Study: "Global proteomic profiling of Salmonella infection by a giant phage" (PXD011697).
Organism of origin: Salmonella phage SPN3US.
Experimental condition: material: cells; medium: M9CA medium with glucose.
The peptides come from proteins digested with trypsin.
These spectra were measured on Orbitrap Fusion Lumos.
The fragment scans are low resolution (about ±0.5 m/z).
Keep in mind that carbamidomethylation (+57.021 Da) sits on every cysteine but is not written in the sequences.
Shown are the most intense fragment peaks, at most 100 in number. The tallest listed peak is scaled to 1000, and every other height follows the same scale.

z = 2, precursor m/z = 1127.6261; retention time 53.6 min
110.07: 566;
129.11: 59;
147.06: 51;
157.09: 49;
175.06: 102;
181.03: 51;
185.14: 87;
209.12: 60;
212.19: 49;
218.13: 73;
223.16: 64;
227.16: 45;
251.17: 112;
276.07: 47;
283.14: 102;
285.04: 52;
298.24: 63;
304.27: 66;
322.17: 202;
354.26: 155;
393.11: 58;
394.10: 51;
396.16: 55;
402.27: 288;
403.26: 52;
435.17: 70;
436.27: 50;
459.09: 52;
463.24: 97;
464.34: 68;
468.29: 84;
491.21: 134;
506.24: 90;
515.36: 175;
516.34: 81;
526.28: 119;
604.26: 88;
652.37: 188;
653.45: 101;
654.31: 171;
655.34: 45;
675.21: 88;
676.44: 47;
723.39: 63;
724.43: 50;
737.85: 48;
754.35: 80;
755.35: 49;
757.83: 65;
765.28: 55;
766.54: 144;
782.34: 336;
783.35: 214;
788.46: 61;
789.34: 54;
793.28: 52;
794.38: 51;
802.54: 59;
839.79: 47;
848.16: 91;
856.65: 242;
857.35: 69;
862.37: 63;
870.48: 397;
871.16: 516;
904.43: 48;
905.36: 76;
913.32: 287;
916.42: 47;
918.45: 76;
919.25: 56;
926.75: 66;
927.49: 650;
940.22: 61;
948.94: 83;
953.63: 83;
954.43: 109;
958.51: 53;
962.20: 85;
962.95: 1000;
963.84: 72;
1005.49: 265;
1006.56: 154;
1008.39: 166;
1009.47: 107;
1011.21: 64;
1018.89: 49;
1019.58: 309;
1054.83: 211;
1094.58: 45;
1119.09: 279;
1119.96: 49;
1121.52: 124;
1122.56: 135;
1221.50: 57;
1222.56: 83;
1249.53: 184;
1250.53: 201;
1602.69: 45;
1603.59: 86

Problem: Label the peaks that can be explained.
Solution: 147.06 -> y1 | 218.13 -> y2 | 402.27 -> y4 | 515.36 -> y5 | 652.37 -> y6 | 723.39 -> y7 | 794.38 -> y8 | 1005.49 -> y10 | 285.04 -> b2 | 526.28 -> b4 | 654.31 -> b5 | 782.34 -> b6 | 1008.39 -> b8 | 1121.52 -> b9 | 1249.53 -> b10 | 766.54 -> b13^2+ | 1602.69 -> b14 | 870.48 -> b15^2+ | 927.49 -> b16^2+ | 962.95 -> b17^2+ | 396.16 -> b3-NH3 | 765.28 -> b6-NH3 | 862.37 -> b7-NH3 | 754.35 -> a6 | 110.07 -> imm. H | 403.26 -> y4 isotope | 516.34 -> y5 isotope | 653.45 -> y6 isotope | 655.34 -> b5 isotope | 783.35 -> b6 isotope | 1006.56 -> y10 isotope | 1009.47 -> b8 isotope

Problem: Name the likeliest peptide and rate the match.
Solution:
- RQQLQQPEIQPNAAHLALAK, probability 0.99

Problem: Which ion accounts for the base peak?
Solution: That's b17^2+ at m/z 962.95, in other words the first 17 residues (RQQLQQPEIQPNAAHLA), charge 2+.

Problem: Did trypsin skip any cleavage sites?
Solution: n = 1; after R1.

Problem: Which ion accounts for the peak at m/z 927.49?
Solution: Peak m/z 927.49 -> b16^2+: the first 16 residues (RQQLQQPEIQPNAAHL), charge 2+.